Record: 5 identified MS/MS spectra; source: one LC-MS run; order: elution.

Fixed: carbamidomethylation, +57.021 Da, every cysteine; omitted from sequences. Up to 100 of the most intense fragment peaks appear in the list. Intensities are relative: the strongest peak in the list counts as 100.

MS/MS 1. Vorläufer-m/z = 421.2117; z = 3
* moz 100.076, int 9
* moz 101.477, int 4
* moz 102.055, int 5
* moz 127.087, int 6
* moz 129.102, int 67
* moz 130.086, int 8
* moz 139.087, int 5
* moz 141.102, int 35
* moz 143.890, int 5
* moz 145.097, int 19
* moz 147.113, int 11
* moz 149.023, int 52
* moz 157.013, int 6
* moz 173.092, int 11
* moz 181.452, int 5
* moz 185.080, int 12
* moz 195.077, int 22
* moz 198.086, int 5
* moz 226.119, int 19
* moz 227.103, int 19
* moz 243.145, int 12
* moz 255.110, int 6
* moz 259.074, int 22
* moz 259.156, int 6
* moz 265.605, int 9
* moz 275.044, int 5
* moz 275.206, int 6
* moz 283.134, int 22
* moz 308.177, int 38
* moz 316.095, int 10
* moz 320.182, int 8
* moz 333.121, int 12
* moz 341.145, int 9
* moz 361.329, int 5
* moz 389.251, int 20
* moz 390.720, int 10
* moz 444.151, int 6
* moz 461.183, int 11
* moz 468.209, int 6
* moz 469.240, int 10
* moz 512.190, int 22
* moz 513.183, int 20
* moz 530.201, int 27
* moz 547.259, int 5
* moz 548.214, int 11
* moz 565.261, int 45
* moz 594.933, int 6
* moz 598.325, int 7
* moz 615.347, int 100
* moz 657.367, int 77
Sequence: QM(ox)GQSVPENKK (confidence 99%)
Precursor error: +0.0 ppm
Intensity explained: 43%
Neutral mass: 1260.613 Da
Peak identities: 102.06 [E immonium], 129.10 [y1-H2O], 130.09 [y1-NH3], 147.11 [y1], 259.07 [b2-NH3], 275.21 [y2], 308.18 [y5++], 316.10 [b3-NH3], 333.12 [b3], 341.15 [internal PEN], 389.25 [y3], 444.15 [b4-NH3], 461.18 [b4], 469.24 [internal PENK], 530.20 [b5-H2O], 548.21 [b5], 598.33 [y5-NH3], 615.35 [y5]

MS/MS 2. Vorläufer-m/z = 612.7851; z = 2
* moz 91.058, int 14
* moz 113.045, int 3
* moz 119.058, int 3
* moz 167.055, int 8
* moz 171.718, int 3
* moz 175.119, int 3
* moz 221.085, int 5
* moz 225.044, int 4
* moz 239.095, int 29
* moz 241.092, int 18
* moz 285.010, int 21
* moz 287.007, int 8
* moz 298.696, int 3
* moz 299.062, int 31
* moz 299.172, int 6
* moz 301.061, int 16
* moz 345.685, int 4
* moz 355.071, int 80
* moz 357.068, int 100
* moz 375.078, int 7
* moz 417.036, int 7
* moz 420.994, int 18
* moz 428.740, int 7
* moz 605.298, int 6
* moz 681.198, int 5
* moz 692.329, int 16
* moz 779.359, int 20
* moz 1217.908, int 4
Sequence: LANM(ox)SSSNSAAR (confidence 90%)
Precursor error: -0.7 ppm
Intensity explained: 11%
Neutral mass: 1223.556 Da
Peak identities: 175.12 [y1], 299.17 [b3], 605.30 [y6], 692.33 [y7], 779.36 [y8]

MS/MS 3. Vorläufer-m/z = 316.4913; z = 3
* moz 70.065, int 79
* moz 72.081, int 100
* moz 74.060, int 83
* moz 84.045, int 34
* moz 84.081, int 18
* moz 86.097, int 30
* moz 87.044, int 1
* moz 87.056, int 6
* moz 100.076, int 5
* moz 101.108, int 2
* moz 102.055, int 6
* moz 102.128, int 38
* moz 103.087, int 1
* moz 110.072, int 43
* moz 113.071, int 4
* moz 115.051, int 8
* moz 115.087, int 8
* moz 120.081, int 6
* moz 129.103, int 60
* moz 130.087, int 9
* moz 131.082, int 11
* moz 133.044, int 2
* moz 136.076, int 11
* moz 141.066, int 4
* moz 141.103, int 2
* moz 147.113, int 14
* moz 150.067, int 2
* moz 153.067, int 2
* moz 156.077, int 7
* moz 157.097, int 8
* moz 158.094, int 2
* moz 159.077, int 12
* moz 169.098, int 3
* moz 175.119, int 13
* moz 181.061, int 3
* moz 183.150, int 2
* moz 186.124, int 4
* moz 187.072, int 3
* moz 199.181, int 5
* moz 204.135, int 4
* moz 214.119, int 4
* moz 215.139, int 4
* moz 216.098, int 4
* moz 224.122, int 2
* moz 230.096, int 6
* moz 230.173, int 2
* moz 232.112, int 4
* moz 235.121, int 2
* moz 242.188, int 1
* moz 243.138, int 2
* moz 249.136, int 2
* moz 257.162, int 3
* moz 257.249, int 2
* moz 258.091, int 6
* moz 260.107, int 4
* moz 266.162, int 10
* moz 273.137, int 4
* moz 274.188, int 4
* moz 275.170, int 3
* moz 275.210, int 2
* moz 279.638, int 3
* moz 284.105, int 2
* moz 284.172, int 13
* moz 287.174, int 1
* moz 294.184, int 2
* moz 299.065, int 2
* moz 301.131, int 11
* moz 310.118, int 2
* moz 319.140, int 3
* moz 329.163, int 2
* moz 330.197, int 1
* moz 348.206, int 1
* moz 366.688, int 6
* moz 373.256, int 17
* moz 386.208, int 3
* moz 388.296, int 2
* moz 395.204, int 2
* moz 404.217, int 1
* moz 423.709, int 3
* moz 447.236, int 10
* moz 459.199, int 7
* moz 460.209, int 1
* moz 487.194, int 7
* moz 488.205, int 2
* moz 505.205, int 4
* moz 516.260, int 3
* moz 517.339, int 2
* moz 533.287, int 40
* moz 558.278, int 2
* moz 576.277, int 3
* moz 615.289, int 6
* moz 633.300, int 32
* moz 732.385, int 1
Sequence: TGGVGEYHK (confidence 99%)
Precursor error: +1.3 ppm
Intensity explained: 60%
Neutral mass: 946.452 Da
Peak identities: 72.08 [V immonium], 74.06 [y1++], 84.05 [E-H2O immonium], 84.08 [K-NH3 immonium], 87.06 [internal GG-CO], 101.11 [K immonium], 102.06 [E immonium], 110.07 [H immonium], 115.05 [internal GG], 129.10 [y1-H2O], 130.09 [y1-NH3], 131.08 [a2], 136.08 [Y immonium], 141.07 [b2-H2O], 147.11 [y1], 157.10 [internal GV], 159.08 [b2], 187.07 [internal GE], 214.12 [internal GGV], 216.10 [b3], 224.12 [y3++], 266.16 [y2-H2O], 273.14 [internal YH-CO], 279.64 [y4-H2O++], 284.17 [y2], 301.13 [internal YH], 366.69 [y6++], 423.71 [y8++], 447.24 [y3], 487.19 [internal GEYH], 576.28 [y4], 615.29 [y5-H2O], 633.30 [y5]

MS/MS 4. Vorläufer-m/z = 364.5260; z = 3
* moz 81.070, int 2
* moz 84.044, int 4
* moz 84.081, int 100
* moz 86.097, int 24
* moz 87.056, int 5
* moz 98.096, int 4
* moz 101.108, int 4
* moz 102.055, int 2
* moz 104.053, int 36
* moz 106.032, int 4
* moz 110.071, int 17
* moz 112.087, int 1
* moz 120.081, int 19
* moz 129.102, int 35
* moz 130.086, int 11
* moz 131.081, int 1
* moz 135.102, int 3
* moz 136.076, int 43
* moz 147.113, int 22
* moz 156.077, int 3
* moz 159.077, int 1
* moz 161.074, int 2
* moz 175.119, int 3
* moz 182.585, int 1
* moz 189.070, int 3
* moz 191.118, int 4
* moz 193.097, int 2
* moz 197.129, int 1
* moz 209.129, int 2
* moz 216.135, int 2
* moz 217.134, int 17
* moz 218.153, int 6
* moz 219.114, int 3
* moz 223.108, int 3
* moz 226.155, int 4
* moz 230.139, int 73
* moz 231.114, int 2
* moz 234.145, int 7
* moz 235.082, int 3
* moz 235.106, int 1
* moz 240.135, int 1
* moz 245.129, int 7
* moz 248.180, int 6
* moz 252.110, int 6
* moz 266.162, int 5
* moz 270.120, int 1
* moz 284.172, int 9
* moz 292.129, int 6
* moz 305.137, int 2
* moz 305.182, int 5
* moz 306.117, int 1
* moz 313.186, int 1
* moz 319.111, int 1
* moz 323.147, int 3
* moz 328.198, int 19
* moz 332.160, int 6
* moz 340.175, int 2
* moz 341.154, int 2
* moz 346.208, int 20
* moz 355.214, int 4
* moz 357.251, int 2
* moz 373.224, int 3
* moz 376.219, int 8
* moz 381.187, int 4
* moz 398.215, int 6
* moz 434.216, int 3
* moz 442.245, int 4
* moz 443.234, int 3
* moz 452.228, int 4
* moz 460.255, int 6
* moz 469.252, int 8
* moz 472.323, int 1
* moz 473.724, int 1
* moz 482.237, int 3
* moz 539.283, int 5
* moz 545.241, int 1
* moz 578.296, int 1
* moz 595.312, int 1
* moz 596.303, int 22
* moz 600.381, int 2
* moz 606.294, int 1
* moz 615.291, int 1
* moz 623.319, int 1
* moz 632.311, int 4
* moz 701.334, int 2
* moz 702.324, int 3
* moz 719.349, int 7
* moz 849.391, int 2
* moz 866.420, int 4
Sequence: KPFSYANHK (confidence 99%)
Precursor error: +0.2 ppm
Intensity explained: 51%
Neutral mass: 1090.556 Da
Peak identities: 84.08 [K-NH3 immonium], 87.06 [N immonium], 101.11 [a1], 110.07 [H immonium], 120.08 [F immonium], 129.10 [y1-H2O], 130.09 [y1-NH3], 136.08 [Y immonium], 147.11 [y1], 209.13 [b2-NH3], 226.16 [b2], 266.16 [y2-H2O], 284.17 [y2], 323.15 [internal ANH], 332.16 [internal PFS], 355.21 [b3-H2O], 373.22 [b3], 381.19 [y3-NH3], 398.22 [y3], 442.25 [b4-H2O], 443.23 [b4-NH3], 452.23 [y4-NH3], 460.26 [b4], 469.25 [y4], 473.72 [y8-NH3++], 482.24 [y8++], 606.29 [b5-NH3], 615.29 [y5-NH3], 623.32 [b5], 632.31 [y5], 701.33 [y6-H2O], 702.32 [y6-NH3], 719.35 [y6], 849.39 [y7-NH3], 866.42 [y7]

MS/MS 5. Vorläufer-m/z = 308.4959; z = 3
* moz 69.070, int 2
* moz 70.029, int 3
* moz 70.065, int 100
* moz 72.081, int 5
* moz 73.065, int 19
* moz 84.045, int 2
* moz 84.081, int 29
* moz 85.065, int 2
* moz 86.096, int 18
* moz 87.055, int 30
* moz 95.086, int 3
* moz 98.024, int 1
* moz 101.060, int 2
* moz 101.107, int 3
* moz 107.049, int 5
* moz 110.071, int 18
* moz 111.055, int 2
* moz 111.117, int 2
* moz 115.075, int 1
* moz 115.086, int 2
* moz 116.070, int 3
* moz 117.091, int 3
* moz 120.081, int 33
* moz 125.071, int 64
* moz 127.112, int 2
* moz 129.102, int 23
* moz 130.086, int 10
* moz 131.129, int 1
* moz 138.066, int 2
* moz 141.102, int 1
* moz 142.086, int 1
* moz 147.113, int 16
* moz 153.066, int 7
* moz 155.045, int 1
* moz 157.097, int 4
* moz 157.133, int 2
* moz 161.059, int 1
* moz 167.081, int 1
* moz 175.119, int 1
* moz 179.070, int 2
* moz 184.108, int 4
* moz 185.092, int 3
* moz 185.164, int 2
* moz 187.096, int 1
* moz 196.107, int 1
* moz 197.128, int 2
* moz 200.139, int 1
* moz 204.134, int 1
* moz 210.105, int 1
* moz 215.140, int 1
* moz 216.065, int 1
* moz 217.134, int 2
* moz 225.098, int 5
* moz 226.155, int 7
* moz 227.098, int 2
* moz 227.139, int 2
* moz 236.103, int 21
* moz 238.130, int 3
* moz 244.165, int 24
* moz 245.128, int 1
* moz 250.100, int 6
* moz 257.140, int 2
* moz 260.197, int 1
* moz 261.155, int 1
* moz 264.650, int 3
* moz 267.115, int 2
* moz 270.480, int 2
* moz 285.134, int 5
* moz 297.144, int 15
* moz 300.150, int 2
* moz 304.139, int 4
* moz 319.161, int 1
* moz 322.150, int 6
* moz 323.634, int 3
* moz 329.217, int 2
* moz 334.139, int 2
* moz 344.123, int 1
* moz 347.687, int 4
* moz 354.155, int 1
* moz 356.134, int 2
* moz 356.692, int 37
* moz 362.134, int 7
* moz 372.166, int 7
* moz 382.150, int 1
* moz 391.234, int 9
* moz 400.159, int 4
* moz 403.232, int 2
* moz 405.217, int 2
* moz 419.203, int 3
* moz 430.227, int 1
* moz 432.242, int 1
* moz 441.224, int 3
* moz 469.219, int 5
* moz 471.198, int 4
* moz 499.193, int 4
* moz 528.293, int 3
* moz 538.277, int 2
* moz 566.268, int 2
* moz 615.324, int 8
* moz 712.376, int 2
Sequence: NPPSHFPK (confidence 99%)
Precursor error: -0.2 ppm
Intensity explained: 62%
Neutral mass: 922.466 Da
Peak identities: 70.07 [P immonium], 84.08 [K-NH3 immonium], 87.06 [a1], 101.11 [K immonium], 110.07 [H immonium], 120.08 [F immonium], 129.10 [y1-H2O], 130.09 [y1-NH3], 147.11 [y1], 157.10 [internal PS-CO], 167.08 [internal PS-H2O], 184.11 [a2], 185.09 [internal PS], 217.13 [internal FP-CO], 225.10 [internal SH], 226.16 [y2-H2O], 227.14 [y2-NH3], 238.13 [y6+++], 244.17 [y2], 245.13 [internal FP], 257.14 [internal HF-CO], 264.65 [y4++], 270.48 [y7+++], 285.13 [internal HF], 304.14 [internal PSH-H2O], 322.15 [internal PSH], 347.69 [y6-H2O++], 354.16 [internal SHF-H2O], 356.69 [y6++], 372.17 [internal SHF], 391.23 [y3], 405.22 [y7++], 419.20 [internal PPSH], 469.22 [internal PSHF], 528.29 [y4], 566.27 [internal PPSHF], 615.32 [y5], 712.38 [y6]

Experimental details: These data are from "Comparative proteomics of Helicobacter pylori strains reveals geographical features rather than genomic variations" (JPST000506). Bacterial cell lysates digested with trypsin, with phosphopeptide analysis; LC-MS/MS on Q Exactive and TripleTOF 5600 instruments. Conditions of this sample: organism: Helicobacter pylori. The digestion used trypsin.